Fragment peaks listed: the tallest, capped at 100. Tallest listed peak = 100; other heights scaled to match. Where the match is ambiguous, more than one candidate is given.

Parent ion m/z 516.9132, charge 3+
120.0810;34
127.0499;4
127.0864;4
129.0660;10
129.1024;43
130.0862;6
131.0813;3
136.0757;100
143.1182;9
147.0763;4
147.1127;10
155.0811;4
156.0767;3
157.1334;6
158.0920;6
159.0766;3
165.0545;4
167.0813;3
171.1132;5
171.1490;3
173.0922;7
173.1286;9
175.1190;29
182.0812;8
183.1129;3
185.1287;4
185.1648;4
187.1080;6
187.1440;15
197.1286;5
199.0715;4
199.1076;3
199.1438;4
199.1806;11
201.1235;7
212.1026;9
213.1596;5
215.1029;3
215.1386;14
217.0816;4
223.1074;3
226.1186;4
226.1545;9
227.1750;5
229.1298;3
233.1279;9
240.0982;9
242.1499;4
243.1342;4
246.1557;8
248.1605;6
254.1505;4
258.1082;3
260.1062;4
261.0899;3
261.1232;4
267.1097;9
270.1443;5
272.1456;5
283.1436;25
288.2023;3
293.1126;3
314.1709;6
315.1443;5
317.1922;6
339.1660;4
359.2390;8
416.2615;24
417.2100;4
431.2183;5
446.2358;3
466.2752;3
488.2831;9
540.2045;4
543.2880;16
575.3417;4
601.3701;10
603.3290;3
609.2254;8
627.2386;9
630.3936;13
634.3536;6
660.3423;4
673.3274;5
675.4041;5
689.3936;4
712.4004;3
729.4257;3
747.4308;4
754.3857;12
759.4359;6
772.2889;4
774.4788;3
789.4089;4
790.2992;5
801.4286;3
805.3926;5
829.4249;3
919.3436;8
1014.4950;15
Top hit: HEGTDSYELTGLAR
Probability: 99%
Calculated mass: 1547.7216 Da | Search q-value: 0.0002 | Species: Mus musculus | Precursor neutral mass: 1547.718 Da | Peptide ends: one end was not made by the enzyme
Matched peaks: 136.0757 immonium Y; 158.0920 y1-NH3; 175.1190 y1; 229.1298 y2-NH3; 242.1499 GLA internal; 246.1557 y2; 267.1097 b2; 359.2390 y3; 416.2615 y4; 540.2045 b5; 609.2254 b6-H2O; 627.2386 b6; 630.3936 y6; 759.4359 y7; 772.2889 b7-H2O; 790.2992 b7; 919.3436 b8

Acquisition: The sample was sourced from Mus musculus. Conditions of this sample: material: kidney mitochondrial membranes; genotype: Ndufs4 knockout (-/-); health: Leigh syndrome model; time: age 4-5 weeks. For digestion, trypsin was used. Acquisition details: instrument Q Exactive HF, fragmentation HCD.